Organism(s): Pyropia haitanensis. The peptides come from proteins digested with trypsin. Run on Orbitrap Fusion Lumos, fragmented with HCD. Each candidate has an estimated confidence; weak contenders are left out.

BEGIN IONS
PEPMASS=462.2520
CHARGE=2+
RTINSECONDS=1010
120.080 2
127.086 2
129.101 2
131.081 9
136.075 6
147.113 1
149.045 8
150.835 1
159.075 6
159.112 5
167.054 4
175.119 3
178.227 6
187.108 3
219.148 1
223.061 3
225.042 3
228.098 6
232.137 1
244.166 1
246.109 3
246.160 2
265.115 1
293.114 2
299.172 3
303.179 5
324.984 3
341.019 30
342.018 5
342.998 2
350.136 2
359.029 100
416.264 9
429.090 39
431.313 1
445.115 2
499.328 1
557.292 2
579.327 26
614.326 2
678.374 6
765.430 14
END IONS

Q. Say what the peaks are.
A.
175.12 y1+ +R
232.14 y2+ +G
303.18 y3+ +A
416.26 y4+ +L
579.33 y5+ +Y
765.43 y7+ +SV
159.08 b2+ +SA
246.11 b3+ +S
228.10 b3-H2O+
131.08 a2+
136.08 imm. Y

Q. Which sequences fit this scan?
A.
- SASVYLAGR | 0.99